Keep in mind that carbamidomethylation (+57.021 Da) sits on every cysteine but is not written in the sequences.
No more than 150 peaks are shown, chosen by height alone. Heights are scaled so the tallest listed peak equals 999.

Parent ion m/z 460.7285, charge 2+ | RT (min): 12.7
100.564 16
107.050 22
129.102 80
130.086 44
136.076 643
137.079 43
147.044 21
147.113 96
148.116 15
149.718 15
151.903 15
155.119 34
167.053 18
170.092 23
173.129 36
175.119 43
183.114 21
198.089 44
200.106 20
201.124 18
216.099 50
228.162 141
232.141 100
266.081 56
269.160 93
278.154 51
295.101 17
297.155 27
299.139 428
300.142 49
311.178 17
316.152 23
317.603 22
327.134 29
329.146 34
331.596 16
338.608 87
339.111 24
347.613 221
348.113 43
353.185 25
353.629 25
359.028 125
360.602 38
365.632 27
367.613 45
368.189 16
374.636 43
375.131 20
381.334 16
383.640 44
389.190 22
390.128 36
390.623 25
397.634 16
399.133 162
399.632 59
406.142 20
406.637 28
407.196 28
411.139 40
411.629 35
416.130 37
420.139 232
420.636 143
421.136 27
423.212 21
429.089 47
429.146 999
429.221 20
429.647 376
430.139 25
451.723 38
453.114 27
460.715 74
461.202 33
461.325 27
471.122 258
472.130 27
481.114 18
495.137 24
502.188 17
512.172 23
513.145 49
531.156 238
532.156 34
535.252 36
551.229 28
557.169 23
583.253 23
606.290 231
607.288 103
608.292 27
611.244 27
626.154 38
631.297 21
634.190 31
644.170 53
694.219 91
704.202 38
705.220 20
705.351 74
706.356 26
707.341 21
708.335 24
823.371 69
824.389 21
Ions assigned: 147.113: y(1); 278.154: y(2); 407.196: y(3); 535.252: y(4); 606.290: y(5); 705.351: y(6); 353.185: y(6)(2+); 216.099: b(3); 129.102: y(1)-H2O; 130.086: y(1)-NH3; 389.190: y(3)-H2O; 423.212: y(8)-H2O(2+); 198.089: b(3)-H2O; 297.155: b(4)-H2O; 368.189: b(5)-H2O; 451.723: precursor-H2O(2+); 148.116: y(1) M+1; 607.288: y(5) M+1; 608.292: y(5) M+2; 706.356: y(6) M+1
Interpretation: GGTVAQEMK
Chance of being right: 90%
Modifications: none
Error: -0.9 ppm
Intensity explained: 14%
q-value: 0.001
Protein: Hormone-sensitive lipase (LIPE, A0A5F5PSX1)
Protein positions: 269-277
Taxon: Equus caballus
Neutral mass: 919.442 Da
Order not fixed by the main ion series: G1-T3

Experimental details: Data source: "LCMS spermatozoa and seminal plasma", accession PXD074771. The biological source of the sample is Equus caballus. The sample: material: spermatozoa (semen pellet). Enzyme used for proteolysis: trypsin. Data were collected with HCD fragmentation on Q Exactive HF.